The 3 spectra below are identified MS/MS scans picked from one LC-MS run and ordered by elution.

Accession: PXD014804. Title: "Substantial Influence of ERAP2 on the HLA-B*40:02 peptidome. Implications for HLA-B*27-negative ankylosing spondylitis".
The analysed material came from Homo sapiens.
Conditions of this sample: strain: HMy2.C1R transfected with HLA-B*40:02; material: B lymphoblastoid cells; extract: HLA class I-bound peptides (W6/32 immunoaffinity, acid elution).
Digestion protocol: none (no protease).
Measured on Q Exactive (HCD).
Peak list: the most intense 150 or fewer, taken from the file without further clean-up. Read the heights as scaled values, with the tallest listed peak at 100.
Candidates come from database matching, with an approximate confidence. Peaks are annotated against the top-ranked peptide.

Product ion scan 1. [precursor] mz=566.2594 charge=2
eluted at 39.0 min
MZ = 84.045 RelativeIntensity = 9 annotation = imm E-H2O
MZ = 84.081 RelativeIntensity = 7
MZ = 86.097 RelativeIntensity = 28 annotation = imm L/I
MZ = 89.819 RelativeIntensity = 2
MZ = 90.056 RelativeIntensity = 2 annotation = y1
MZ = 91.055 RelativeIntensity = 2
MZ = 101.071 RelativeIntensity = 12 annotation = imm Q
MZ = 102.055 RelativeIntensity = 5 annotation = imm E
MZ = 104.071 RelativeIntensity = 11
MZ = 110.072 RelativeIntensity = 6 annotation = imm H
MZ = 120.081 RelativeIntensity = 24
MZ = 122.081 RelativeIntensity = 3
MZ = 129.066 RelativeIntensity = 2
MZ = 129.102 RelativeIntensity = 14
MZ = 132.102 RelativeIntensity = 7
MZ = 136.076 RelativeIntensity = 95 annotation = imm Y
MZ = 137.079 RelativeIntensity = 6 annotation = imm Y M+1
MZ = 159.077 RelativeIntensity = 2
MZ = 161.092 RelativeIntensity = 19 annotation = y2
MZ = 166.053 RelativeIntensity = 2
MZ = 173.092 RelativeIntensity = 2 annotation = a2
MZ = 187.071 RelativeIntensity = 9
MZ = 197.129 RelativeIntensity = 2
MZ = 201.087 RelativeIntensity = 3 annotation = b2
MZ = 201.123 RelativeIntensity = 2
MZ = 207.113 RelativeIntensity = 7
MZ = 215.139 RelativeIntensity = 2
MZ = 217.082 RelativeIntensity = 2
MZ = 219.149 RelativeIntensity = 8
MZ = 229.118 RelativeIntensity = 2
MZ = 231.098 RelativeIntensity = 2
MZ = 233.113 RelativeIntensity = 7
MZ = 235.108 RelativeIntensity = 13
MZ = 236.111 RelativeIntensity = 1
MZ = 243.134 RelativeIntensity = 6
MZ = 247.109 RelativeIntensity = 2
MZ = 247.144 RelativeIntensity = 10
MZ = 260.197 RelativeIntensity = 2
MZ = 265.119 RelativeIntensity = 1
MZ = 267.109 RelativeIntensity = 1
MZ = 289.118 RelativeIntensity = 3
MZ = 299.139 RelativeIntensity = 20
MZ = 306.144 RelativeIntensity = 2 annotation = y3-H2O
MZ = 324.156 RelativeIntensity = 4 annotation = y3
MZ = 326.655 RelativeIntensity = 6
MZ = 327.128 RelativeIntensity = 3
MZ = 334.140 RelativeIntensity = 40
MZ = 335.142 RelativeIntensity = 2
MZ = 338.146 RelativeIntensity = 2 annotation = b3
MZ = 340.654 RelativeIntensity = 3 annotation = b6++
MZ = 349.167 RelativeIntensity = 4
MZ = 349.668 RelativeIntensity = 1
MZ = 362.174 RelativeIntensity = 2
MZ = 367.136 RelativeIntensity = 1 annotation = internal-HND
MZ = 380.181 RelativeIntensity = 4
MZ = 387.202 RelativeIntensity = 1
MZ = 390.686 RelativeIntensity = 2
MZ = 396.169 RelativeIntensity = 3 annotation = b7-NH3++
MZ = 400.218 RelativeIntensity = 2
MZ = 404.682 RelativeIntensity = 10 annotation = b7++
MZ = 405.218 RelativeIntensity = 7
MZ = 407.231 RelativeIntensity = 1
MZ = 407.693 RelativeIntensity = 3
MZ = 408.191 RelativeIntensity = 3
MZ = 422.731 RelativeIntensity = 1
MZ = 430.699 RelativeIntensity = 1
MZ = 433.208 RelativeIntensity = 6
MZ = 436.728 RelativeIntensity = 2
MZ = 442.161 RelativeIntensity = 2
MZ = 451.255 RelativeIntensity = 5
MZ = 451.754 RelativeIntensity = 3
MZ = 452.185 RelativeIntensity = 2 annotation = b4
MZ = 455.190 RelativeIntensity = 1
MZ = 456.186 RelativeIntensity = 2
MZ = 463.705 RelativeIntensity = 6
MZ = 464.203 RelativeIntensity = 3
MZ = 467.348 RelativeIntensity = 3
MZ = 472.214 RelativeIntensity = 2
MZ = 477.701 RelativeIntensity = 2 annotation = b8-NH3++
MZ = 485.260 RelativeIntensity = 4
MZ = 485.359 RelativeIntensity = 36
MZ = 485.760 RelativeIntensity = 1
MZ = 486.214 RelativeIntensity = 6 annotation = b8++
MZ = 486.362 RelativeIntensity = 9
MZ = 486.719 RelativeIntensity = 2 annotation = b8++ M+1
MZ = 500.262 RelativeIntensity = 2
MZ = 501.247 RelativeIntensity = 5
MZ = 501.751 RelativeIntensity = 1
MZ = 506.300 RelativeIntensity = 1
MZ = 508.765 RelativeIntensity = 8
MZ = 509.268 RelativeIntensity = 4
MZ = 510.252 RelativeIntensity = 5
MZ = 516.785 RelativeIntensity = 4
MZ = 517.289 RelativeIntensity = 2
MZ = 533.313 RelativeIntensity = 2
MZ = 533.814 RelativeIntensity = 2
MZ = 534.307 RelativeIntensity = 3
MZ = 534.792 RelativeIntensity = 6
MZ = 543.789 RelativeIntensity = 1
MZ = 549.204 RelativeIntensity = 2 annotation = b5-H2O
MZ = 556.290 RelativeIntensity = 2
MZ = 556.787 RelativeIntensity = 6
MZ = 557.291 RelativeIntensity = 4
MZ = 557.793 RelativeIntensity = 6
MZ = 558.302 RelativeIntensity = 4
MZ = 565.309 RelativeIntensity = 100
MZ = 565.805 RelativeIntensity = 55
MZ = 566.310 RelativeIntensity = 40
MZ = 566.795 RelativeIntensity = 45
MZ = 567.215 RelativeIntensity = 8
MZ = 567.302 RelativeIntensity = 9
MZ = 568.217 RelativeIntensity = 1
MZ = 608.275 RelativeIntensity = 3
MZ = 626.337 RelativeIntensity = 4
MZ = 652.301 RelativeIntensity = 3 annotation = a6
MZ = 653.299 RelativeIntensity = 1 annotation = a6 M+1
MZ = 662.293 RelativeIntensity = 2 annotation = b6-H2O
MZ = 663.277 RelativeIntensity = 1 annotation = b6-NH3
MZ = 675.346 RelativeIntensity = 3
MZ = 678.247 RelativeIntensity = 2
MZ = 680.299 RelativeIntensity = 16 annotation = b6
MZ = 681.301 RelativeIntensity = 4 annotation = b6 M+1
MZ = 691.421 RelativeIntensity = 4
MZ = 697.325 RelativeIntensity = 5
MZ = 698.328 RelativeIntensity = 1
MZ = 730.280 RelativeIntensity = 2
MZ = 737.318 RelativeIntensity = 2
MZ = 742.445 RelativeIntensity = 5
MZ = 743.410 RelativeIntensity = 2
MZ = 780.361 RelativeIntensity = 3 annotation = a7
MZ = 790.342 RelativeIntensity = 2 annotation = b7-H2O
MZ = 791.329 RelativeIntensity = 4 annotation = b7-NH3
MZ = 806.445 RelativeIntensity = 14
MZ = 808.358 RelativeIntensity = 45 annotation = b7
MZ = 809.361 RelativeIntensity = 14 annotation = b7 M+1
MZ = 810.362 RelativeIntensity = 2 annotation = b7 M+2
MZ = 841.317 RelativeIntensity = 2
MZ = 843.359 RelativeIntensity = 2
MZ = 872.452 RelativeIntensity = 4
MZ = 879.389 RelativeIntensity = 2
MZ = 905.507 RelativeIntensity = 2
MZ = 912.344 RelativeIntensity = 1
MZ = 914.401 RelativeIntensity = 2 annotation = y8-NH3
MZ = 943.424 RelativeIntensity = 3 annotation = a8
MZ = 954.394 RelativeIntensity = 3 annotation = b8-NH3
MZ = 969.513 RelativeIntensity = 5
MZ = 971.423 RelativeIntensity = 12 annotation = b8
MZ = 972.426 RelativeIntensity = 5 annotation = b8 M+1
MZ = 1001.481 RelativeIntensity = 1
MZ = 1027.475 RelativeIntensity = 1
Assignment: AEHNDLQYAA
Est. probability: 0.95
Theoretical neutral mass: 1130.4993 Da; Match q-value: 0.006

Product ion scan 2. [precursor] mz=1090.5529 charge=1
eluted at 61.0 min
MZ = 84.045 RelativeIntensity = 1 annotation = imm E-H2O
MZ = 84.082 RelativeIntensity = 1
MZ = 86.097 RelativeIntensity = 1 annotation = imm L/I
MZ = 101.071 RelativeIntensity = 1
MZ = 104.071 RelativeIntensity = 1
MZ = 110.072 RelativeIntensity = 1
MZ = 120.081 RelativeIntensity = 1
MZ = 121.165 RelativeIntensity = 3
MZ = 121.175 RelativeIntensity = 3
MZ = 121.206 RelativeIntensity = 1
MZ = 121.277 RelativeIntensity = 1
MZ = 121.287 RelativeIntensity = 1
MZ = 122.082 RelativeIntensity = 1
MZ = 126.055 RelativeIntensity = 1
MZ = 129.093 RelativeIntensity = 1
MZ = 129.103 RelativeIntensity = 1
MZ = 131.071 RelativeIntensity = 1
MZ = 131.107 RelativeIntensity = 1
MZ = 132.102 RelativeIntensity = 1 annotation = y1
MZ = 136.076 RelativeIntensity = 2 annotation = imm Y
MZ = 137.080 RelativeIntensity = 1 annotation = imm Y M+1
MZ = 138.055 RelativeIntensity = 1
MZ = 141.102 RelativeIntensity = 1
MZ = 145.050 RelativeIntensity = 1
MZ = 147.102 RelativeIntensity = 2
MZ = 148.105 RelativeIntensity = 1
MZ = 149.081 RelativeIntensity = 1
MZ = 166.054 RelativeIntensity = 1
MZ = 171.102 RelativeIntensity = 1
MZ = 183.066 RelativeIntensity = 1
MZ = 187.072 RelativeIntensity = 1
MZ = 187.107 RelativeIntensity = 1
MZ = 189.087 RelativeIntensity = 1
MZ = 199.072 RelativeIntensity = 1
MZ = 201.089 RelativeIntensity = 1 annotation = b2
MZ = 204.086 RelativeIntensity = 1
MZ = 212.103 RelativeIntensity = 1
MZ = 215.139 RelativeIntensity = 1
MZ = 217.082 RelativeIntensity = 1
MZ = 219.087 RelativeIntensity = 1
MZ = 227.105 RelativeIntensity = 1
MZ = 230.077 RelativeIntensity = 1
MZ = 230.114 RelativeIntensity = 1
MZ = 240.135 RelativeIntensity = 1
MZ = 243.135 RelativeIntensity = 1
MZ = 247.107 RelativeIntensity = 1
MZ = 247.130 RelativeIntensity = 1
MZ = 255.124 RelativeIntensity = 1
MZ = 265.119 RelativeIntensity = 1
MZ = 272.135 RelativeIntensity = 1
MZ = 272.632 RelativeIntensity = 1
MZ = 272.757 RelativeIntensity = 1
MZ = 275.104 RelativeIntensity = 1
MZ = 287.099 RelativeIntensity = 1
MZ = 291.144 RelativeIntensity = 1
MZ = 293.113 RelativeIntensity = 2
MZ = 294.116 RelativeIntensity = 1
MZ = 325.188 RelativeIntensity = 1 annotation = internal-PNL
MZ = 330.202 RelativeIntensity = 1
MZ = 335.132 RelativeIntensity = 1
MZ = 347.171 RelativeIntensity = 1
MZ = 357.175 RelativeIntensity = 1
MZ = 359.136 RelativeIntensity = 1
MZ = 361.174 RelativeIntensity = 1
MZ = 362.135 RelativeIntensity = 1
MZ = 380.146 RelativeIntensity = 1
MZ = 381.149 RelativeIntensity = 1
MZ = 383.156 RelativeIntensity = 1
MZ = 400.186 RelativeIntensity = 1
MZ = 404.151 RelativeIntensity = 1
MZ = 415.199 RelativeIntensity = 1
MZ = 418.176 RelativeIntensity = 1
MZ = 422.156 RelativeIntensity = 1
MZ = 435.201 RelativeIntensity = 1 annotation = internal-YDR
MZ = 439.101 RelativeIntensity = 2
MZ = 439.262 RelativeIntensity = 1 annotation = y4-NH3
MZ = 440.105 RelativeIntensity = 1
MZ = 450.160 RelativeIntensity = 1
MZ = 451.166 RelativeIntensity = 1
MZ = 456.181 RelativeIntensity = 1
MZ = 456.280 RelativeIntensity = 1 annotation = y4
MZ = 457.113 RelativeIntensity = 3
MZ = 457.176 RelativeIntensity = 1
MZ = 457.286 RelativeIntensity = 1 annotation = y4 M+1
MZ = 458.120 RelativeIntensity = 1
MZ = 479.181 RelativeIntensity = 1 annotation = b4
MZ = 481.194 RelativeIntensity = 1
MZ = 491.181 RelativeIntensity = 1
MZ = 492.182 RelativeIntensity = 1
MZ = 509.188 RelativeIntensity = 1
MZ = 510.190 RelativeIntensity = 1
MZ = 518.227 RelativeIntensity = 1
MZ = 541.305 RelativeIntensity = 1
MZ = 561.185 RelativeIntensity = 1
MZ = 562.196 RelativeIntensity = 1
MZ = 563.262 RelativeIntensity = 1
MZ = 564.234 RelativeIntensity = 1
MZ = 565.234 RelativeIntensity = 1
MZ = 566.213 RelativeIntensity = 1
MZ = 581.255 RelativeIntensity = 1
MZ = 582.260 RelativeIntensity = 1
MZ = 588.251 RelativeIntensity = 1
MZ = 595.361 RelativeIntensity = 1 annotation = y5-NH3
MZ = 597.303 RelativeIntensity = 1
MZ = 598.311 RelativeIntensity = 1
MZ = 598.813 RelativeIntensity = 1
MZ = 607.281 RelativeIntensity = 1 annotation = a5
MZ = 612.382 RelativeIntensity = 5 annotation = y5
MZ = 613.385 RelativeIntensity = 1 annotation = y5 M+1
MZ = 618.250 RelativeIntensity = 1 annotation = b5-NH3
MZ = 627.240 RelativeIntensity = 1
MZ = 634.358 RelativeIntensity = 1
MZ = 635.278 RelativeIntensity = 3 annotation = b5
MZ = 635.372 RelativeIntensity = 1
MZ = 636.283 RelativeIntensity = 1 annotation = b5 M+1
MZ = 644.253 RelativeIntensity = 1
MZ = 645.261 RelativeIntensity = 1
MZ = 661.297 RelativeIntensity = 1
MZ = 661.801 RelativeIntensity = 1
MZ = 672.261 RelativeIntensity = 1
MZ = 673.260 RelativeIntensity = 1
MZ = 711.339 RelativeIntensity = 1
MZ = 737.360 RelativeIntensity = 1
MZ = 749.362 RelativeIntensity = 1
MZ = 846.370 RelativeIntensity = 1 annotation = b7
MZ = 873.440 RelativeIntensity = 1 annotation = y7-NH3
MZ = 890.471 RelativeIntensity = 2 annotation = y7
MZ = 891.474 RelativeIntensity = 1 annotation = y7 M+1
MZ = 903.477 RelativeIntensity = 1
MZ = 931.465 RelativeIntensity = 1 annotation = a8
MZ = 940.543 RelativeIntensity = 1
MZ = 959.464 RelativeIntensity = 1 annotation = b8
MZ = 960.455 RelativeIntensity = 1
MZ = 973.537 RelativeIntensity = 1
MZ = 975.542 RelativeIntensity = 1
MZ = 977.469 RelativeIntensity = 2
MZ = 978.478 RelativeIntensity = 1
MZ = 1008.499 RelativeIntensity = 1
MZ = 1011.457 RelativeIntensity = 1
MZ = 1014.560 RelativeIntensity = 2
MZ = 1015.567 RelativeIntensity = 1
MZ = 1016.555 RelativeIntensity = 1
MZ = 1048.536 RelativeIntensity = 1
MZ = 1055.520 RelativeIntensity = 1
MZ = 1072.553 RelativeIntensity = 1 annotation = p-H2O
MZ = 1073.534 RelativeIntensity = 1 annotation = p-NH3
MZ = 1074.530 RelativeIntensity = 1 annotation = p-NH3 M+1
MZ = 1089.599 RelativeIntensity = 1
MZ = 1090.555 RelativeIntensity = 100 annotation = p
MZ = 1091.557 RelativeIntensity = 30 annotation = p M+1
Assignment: AEYDRPNLL
Est. probability: 0.99
Theoretical neutral mass: 1089.5455 Da; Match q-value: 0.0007; From protein: Vacuolar protein sorting-associated protein 41 homolog (VPS41, P49754); Species: Homo sapiens
Probable second peptide in the scan: SEYEYGNDL (1+), giving 217.082 -> b2, 247.130 -> y2, 361.174 -> y3, 380.146 -> b3, 509.188 -> b4, 581.255 -> y5

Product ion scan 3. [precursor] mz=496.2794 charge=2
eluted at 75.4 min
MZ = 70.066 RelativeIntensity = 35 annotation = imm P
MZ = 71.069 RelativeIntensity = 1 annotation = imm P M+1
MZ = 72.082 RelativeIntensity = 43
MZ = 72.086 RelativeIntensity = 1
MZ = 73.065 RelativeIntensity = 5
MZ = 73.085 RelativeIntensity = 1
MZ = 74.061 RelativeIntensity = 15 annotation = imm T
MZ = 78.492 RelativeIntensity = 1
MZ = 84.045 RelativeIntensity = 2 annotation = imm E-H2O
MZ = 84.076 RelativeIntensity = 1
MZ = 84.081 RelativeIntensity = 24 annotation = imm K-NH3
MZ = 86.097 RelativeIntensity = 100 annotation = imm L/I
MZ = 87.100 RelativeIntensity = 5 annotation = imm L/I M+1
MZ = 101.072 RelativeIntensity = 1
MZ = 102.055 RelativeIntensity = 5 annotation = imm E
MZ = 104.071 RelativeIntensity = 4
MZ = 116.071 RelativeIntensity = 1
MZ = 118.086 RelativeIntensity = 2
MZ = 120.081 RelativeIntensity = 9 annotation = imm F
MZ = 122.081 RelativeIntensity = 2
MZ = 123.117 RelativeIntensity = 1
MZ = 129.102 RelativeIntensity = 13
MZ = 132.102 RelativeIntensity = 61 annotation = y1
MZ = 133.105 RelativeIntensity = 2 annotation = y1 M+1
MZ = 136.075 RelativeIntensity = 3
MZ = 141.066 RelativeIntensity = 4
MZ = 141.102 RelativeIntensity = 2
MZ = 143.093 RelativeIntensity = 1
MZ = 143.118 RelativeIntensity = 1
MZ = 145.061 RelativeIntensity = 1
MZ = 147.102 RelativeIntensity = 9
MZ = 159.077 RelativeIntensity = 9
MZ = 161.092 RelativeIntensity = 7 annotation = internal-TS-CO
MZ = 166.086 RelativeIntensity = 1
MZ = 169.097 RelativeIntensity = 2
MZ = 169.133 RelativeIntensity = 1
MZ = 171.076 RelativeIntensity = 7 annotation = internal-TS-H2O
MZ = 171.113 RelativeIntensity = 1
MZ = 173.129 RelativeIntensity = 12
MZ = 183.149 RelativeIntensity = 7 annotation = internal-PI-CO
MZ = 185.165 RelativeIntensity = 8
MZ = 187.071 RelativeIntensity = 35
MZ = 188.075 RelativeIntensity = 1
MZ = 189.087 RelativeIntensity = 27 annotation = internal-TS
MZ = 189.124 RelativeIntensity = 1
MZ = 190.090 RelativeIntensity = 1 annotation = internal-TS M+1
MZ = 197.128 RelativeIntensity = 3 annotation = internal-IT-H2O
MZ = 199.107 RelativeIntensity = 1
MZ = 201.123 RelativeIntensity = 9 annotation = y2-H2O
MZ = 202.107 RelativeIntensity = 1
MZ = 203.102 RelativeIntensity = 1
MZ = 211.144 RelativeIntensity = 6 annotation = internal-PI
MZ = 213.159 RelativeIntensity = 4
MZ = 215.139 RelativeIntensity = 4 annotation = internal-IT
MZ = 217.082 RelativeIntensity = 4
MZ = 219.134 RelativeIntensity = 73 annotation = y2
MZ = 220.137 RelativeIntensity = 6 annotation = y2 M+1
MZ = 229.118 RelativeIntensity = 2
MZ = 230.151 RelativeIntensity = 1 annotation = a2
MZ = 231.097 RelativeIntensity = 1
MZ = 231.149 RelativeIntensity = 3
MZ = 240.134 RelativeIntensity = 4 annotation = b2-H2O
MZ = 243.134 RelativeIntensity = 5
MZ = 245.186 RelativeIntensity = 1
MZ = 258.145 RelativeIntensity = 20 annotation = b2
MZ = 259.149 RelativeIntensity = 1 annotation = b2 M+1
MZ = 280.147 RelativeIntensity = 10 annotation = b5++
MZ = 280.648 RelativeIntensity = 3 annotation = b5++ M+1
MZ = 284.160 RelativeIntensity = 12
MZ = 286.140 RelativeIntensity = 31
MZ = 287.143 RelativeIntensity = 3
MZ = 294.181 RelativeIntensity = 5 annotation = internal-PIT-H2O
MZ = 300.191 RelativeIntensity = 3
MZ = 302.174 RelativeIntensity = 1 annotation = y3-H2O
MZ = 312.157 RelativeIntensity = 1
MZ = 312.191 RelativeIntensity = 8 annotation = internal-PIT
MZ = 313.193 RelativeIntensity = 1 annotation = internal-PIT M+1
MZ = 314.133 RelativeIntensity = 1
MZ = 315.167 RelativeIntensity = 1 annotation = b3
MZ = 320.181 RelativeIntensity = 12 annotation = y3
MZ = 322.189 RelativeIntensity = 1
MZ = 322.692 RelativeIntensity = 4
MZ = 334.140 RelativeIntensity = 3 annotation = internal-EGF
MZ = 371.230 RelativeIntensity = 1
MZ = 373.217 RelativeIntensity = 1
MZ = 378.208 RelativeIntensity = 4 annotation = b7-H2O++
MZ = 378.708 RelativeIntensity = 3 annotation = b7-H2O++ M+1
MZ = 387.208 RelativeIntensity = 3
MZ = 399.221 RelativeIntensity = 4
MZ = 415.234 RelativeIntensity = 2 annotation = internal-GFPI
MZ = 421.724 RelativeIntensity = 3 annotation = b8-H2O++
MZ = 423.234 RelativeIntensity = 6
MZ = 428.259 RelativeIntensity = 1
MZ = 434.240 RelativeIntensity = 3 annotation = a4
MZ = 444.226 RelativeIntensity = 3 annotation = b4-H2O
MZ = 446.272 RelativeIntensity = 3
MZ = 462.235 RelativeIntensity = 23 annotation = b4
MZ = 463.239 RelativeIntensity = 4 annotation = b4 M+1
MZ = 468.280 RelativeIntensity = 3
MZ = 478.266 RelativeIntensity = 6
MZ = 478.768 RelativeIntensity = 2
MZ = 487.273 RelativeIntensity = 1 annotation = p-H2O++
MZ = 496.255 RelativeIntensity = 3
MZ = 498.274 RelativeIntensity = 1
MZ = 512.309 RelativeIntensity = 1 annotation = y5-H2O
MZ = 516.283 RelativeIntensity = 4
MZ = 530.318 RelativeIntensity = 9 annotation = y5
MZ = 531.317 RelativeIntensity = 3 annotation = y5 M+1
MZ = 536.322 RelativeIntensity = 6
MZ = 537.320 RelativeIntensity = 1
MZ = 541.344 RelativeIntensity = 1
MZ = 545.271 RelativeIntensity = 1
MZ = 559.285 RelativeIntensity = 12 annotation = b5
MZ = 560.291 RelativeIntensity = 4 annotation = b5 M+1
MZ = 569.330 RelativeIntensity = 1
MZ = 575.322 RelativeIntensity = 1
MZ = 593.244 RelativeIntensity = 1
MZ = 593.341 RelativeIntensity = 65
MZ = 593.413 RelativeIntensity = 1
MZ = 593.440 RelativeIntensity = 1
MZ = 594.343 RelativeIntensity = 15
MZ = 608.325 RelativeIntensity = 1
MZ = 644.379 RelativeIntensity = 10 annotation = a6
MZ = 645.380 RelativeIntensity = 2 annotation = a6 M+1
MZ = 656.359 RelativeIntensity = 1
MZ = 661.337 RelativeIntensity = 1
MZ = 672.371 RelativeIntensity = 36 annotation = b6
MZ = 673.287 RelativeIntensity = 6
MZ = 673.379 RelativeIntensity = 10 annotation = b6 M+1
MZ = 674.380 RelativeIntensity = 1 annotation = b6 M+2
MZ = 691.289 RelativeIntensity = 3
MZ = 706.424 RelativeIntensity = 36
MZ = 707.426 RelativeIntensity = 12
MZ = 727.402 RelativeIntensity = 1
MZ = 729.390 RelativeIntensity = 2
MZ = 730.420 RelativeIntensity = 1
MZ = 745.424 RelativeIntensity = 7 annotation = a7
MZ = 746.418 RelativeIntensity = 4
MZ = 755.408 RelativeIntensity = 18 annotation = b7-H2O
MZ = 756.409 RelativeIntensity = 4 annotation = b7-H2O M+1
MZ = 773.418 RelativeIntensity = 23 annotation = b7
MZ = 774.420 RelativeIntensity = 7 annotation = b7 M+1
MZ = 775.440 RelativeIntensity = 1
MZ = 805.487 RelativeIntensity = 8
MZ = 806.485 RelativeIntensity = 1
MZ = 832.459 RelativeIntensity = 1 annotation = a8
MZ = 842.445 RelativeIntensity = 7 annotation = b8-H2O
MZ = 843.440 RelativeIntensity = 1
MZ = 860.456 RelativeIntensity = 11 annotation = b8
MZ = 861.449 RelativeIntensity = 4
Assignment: KEGFPITSL
Est. probability: 0.90
Theoretical neutral mass: 990.5386 Da; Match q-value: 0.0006
Probable second peptide in the scan: GEVLGITRF (2+), giving 166.086 -> y1, 187.071 -> b2, 286.140 -> b3, 322.189 -> y2, 399.221 -> b4, 423.234 -> y3, 536.322 -> y4, 569.330 -> b6, 593.341 -> y5, 706.424 -> y6